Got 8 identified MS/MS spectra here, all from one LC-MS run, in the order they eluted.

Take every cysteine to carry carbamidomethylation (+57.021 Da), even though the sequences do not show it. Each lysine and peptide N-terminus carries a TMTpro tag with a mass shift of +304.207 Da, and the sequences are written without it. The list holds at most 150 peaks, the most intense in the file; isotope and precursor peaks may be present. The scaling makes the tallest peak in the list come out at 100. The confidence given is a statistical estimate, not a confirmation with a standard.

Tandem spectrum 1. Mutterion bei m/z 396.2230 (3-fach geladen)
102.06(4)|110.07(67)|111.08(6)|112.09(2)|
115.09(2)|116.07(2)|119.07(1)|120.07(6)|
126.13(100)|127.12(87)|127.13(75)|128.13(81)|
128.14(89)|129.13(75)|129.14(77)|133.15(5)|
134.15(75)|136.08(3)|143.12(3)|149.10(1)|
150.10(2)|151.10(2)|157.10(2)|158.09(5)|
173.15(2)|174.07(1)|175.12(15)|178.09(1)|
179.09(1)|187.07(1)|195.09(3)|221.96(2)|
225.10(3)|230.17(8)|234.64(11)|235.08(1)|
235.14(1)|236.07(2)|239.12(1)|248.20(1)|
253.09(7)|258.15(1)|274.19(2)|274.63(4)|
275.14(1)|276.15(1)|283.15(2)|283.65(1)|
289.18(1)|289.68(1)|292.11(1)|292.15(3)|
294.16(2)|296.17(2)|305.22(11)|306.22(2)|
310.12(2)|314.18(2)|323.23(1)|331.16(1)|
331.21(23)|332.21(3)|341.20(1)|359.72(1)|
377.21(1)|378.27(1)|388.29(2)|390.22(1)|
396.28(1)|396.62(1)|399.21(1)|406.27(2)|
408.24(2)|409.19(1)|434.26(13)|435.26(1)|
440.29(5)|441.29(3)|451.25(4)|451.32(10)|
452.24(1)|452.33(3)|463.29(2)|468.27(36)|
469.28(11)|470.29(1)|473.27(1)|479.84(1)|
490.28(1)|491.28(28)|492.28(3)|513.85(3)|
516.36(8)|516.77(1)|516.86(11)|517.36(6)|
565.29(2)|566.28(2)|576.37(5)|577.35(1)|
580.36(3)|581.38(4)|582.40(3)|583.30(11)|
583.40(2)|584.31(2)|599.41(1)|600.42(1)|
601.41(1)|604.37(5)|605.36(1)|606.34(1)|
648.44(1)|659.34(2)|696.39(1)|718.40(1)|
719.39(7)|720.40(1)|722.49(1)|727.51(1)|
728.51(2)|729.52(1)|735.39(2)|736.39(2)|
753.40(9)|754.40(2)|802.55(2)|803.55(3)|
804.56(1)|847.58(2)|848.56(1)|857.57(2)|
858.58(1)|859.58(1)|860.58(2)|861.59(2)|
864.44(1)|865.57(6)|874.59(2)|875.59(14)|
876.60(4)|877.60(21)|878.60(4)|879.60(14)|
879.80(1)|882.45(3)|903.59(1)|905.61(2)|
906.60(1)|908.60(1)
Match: EGIDHGVR, probability 99%
Explained intensity: 81%
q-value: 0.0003
Organism: Mus musculus
Precursor neutral mass: 1185.647 Da
Order not shown by the fragments: none
Peak annotations: 175.12 y1 | 274.19 y2 | 331.21 y3 | 468.27 y4 | 234.64 y4++ | 583.30 y5 | 292.15 y5++ | 696.39 y6 | 753.40 y7 | 377.21 y7++ | 434.26 b1 | 491.28 b2 | 604.37 b3 | 719.39 b4 | 158.09 y1-NH3 | 314.18 y3-NH3 | 451.25 y4-NH3 | 565.29 y5-H2O | 283.15 y5-H2O++ | 735.39 y7-H2O | 473.27 b2-H2O | 406.27 a1 | 463.29 a2 | 576.37 a3 | 390.22 p-H2O+++ | 157.10 internal GV | 195.09 internal HG | 225.10 internal DH-CO | 253.09 internal DH | 294.16 internal HGV | 310.12 internal DHG | 409.19 internal DHGV | 102.06 immonium E | 110.07 immonium H | 112.09 immonium R-NH3 | 305.22 whole tag | 126.13 reporter | 127.12 reporter | 127.13 reporter | 128.13 reporter | 128.14 reporter | 129.13 reporter | 129.14 reporter | 133.15 reporter | 134.15 reporter | 111.08 immonium H M+1 | 235.14 y4++ M+1 | 283.65 y5-H2O++ M+1 | 306.22 whole tag M+1 | 332.21 y3 M+1 | 435.26 b1 M+1 | 452.24 y4-NH3 M+1 | 469.28 y4 M+1 | 470.29 y4 M+2 | 492.28 b2 M+1 | 584.31 y5 M+1 | 720.40 b4 M+1 | 736.39 y7-H2O M+1 | 754.40 y7 M+1

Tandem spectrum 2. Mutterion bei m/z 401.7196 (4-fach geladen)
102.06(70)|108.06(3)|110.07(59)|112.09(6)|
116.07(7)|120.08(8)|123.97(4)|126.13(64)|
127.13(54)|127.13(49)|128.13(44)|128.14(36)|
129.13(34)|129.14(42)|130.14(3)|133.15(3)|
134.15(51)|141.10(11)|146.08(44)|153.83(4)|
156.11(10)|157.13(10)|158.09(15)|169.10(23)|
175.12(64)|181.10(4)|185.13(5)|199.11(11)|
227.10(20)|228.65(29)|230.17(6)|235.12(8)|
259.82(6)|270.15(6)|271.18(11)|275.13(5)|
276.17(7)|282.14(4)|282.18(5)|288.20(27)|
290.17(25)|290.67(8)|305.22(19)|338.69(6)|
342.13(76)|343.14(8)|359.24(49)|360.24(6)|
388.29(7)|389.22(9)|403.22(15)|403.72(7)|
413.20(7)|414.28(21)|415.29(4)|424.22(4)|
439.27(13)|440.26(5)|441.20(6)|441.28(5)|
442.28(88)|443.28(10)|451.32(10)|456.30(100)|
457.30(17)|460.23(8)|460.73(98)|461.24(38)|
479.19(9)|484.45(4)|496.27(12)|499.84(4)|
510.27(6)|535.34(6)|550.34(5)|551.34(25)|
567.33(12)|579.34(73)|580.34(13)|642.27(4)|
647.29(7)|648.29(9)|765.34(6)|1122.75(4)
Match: HHPEDVEPALR, probability 99%
Explained intensity: 85%
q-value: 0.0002
Precursor neutral mass: 1602.849 Da
Order not shown by the fragments: E4-D5
Peak annotations: 175.12 y1 | 288.20 y2 | 359.24 y3 | 456.30 y4 | 228.65 y4++ | 442.28 b1 | 579.34 b2 | 290.17 b2++ | 338.69 b3++ | 460.73 b5++ | 510.27 b6++ | 158.09 y1-NH3 | 271.18 y2-NH3 | 439.27 y4-NH3 | 567.33 y5-H2O | 414.28 a1 | 551.34 a2 | 141.10 internal PA-CO | 157.13 internal AL-CO | 169.10 internal PA | 185.13 internal AL | 199.11 internal PE-CO | 227.10 internal PE | 235.12 internal HP | 282.18 internal PAL | 342.13 internal PED | 441.20 internal PEDV | 479.19 internal HPED | 102.06 immonium E | 110.07 immonium H | 112.09 immonium R-NH3 | 305.22 whole tag | 126.13 reporter | 127.13 reporter | 127.13 reporter | 128.13 reporter | 128.14 reporter | 129.13 reporter | 129.14 reporter | 130.14 reporter | 133.15 reporter | 134.15 reporter | 290.67 b2++ M+1 | 343.14 internal PED M+1 | 360.24 y3 M+1 | 415.29 a1 M+1 | 443.28 b1 M+1 | 457.30 y4 M+1 | 461.24 b5++ M+1 | 580.34 b2 M+1

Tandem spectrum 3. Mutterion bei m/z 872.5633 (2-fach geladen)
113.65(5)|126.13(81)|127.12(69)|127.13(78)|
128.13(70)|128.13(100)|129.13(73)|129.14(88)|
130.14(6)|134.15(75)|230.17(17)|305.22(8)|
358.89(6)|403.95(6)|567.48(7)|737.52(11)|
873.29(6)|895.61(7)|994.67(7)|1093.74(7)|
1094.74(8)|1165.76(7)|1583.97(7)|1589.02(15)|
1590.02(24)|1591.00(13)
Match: KGTVVAEK, probability 90%
Explained intensity: 84%
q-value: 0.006
Organism: Mus musculus
Precursor neutral mass: 1743.112 Da
Order not shown by the fragments: G2-V4, A6-K8
Peak annotations: 737.52 b1 | 994.67 b4 | 1093.74 b5 | 126.13 reporter | 127.12 reporter | 127.13 reporter | 128.13 reporter | 128.13 reporter | 129.13 reporter | 129.14 reporter | 130.14 reporter | 134.15 reporter | 1094.74 b5 M+1

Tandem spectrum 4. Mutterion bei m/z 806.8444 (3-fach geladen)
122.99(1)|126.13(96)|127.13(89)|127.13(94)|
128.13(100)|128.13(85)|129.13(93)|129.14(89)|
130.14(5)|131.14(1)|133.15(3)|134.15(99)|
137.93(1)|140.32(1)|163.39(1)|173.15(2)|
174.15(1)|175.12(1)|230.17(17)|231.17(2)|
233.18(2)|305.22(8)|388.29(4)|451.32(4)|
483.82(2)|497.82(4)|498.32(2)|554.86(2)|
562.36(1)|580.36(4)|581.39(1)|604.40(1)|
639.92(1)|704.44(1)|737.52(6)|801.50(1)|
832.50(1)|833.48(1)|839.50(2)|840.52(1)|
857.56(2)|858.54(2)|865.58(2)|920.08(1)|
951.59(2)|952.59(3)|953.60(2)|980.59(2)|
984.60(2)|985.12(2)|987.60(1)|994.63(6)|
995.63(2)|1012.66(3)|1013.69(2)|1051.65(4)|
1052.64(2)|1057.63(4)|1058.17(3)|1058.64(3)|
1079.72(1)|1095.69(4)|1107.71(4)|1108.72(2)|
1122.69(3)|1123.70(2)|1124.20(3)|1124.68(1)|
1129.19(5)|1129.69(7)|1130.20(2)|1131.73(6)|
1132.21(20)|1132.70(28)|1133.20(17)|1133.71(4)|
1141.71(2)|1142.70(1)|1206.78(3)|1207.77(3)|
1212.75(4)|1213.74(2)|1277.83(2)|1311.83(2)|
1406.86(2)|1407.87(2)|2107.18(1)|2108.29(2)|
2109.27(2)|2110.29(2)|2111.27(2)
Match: KQEIVAEKEK, probability 99%
Explained intensity: 81%
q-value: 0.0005
Organism: Mus musculus
Precursor neutral mass: 2417.511 Da
Order not shown by the fragments: none
Peak annotations: 451.32 y1 | 580.36 y2 | 1012.66 y3 | 1141.71 y4 | 1212.75 y5 | 1311.83 y6 | 737.52 b1 | 865.58 b2 | 994.63 b3 | 497.82 b3++ | 1107.71 b4 | 1206.78 b5 | 1277.83 b6 | 1406.86 b7 | 920.08 b8++ | 984.60 b9++ | 562.36 y2-H2O | 1123.70 y4-H2O | 1124.68 y4-NH3 | 704.44 y7-NH3++ | 832.50 y9-H2O++ | 305.22 whole tag | 126.13 reporter | 127.13 reporter | 127.13 reporter | 128.13 reporter | 128.13 reporter | 129.13 reporter | 129.14 reporter | 130.14 reporter | 131.14 reporter | 133.15 reporter | 134.15 reporter | 498.32 b3++ M+1 | 995.63 b3 M+1 | 1108.72 b4 M+1 | 1142.70 y4 M+1 | 1207.77 b5 M+1

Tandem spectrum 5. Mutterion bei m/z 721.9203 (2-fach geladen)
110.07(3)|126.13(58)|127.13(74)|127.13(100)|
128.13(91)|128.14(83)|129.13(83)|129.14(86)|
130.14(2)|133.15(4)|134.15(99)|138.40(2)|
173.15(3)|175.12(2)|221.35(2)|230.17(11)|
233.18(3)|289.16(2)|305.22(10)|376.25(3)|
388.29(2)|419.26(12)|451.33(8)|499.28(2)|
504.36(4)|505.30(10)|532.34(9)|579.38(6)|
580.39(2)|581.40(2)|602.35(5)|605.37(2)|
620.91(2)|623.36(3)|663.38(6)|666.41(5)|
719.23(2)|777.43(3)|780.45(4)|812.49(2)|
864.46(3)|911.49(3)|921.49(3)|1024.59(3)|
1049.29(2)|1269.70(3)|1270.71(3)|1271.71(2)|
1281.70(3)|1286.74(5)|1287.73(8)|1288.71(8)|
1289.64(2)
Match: NLMNSGAK, probability 99%
Explained intensity: 89%
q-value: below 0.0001
Organism: Mus musculus
Precursor neutral mass: 1441.826 Da
Order not shown by the fragments: none
Peak annotations: 451.33 y1 | 579.38 y3 | 666.41 y4 | 780.45 y5 | 911.49 y6 | 1024.59 y7 | 419.26 b1 | 532.34 b2 | 663.38 b3 | 777.43 b4 | 864.46 b5 | 921.49 b6 | 504.36 a2 | 305.22 whole tag | 126.13 reporter | 127.13 reporter | 127.13 reporter | 128.13 reporter | 128.14 reporter | 129.13 reporter | 129.14 reporter | 130.14 reporter | 133.15 reporter | 134.15 reporter | 580.39 y3 M+1

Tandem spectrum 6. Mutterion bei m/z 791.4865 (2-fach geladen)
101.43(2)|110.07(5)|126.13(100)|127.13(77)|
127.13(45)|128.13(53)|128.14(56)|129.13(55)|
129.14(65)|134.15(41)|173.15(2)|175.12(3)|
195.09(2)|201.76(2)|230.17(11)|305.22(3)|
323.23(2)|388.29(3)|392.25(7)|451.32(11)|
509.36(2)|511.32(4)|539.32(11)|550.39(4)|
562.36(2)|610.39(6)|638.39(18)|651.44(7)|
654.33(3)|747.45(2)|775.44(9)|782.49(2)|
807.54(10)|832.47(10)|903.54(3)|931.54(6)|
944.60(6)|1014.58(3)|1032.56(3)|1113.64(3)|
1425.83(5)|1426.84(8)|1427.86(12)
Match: SFVHGVTVK, probability 99%
Explained intensity: 92%
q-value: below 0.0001
Precursor neutral mass: 1580.958 Da
Order not shown by the fragments: none
Peak annotations: 451.32 y1 | 550.39 y2 | 651.44 y3 | 807.54 y5 | 944.60 y6 | 392.25 b1 | 539.32 b2 | 638.39 b3 | 775.44 b4 | 832.47 b5 | 931.54 b6 | 1032.56 b7 | 1014.58 b7-H2O | 1113.64 b8-H2O | 511.32 a2 | 610.39 a3 | 747.45 a4 | 903.54 a6 | 782.49 p-H2O++ | 195.09 internal HG | 110.07 immonium H | 305.22 whole tag | 126.13 reporter | 127.13 reporter | 127.13 reporter | 128.13 reporter | 128.14 reporter | 129.13 reporter | 129.14 reporter | 134.15 reporter

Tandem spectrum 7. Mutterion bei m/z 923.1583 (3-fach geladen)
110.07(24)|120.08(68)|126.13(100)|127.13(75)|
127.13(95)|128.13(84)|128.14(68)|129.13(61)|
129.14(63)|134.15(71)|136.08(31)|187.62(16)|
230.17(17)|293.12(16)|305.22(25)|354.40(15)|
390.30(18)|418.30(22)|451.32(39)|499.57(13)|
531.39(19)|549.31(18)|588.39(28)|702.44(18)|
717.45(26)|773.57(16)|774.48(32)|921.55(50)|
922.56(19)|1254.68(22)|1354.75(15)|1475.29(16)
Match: ILGEGFFGEVYEGVYTNHK, probability 90%
Explained intensity: 90%
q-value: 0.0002
Organism: Mus musculus
Precursor neutral mass: 2766.453 Da
Order not shown by the fragments: G3-E4, F7-E9, V10-T16
Peak annotations: 451.32 y1 | 588.39 y2 | 702.44 y3 | 418.30 b1 | 531.39 b2 | 717.45 b4 | 774.48 b5 | 921.55 b6 | 1254.68 b9 | 390.30 a1 | 293.12 internal YE | 110.07 immonium H | 120.08 immonium F | 136.08 immonium Y | 305.22 whole tag | 126.13 reporter | 127.13 reporter | 127.13 reporter | 128.13 reporter | 128.14 reporter | 129.13 reporter | 129.14 reporter | 134.15 reporter | 922.56 b6 M+1

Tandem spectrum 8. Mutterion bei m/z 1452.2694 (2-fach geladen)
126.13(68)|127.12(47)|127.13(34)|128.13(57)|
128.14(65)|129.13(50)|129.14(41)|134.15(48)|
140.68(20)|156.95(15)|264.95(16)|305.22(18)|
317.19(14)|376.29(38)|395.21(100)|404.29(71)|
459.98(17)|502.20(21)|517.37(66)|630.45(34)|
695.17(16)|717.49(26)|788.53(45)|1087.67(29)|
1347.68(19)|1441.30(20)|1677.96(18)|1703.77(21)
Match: VLLSAIEGIPGSDYVNANYIDGYR, probability 90%
Explained intensity: 83%
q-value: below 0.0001
Precursor neutral mass: 2902.524 Da
Order not shown by the fragments: I6-G8, P10-D21, G22-R24
Peak annotations: 395.21 y3 | 1703.77 y15 | 404.29 b1 | 517.37 b2 | 630.45 b3 | 717.49 b4 | 788.53 b5 | 1087.67 b8 | 376.29 a1 | 305.22 whole tag | 126.13 reporter | 127.12 reporter | 127.13 reporter | 128.13 reporter | 128.14 reporter | 129.13 reporter | 129.14 reporter | 134.15 reporter

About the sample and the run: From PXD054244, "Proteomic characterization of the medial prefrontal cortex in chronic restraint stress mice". Organism of origin: Mus musculus. Conditions of this sample: material: medial prefrontal cortex. Peptides were produced with trypsin as the protease. The experiment used Orbitrap Fusion Lumos as its mass spectrometer.